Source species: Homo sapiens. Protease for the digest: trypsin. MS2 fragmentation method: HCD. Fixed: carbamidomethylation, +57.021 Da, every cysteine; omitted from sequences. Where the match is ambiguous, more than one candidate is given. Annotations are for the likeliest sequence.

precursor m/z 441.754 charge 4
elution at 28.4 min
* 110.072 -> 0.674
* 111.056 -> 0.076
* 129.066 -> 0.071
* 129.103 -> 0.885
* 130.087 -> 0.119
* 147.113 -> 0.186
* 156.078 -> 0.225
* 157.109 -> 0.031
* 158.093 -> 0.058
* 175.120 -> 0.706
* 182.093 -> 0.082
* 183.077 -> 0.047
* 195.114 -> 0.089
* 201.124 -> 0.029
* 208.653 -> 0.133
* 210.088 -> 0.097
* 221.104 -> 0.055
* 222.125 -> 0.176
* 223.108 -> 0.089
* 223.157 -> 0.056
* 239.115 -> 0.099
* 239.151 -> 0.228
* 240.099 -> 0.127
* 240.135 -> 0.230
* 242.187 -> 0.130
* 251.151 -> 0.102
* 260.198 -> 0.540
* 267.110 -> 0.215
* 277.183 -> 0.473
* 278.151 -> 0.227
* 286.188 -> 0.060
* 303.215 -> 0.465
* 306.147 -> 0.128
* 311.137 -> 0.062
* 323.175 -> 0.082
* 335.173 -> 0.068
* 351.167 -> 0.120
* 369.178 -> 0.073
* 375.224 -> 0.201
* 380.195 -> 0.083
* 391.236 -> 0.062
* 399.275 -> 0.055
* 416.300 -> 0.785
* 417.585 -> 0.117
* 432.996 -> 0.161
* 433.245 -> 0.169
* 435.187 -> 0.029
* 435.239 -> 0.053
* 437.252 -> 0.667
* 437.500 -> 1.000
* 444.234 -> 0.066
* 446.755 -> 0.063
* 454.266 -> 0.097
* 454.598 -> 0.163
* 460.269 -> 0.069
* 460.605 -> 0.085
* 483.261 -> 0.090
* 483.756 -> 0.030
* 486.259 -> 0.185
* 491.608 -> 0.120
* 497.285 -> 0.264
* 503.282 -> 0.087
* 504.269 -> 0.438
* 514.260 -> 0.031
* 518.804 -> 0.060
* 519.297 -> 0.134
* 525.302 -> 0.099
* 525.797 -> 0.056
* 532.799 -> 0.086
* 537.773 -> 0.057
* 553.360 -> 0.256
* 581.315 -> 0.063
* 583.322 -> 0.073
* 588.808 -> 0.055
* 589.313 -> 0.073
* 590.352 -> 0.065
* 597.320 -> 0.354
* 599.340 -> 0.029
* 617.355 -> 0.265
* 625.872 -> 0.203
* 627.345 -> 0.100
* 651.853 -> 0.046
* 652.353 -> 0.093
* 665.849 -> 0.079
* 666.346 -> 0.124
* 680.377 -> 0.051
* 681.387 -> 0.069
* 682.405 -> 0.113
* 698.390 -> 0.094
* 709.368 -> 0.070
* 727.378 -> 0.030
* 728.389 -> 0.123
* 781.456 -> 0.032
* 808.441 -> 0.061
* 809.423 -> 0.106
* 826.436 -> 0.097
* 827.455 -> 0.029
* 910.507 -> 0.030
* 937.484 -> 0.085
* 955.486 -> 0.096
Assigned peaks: 175.120 [y1], 303.215 [y2], 416.300 [y3], 208.653 [y3²⁺], 553.360 [y4], 277.183 [y4²⁺], 682.405 [y5], 391.236 [y6²⁺], 910.507 [y7], 590.352 [y9²⁺], 625.872 [y10²⁺], 417.585 [y10³⁺], 460.269 [y11³⁺], 503.282 [y12³⁺], 514.260 [b4], 698.390 [b6], 157.109 [y1-H2O], 158.093 [y1-NH3], 286.188 [y2-NH3], 399.275 [y3-NH3], 446.755 [y7-H2O²⁺], 525.302 [y8-NH3²⁺], 617.355 [y10-NH3²⁺], 681.387 [y11-NH3²⁺], 239.151 [b2-H2O], 240.135 [b2-NH3], 369.178 [b3-NH3], 680.377 [b6-H2O], 483.261 [b8-H2O²⁺], 483.756 [b8-NH3²⁺], 532.799 [b9-H2O²⁺], 597.320 [b10-H2O²⁺], 665.849 [b11-H2O²⁺], 666.346 [b11-NH3²⁺], 437.252 [precursor-H2O⁴⁺], 437.500 [precursor-NH3⁴⁺], 223.157 [internal HL-CO], 239.115 [internal EH-CO], 242.187 [internal LK], 251.151 [internal HL], 267.110 [internal EH], 380.195 [internal EHL], 110.072 [Imm-H], 460.605 [y11³⁺ isotope]
Candidates, best first:
  QKEQALREVEHLKR [high]
Modified residues: none
Intensity explained: 56%
Bond coverage: 12 of 13
Observed mass: 1762.987 Da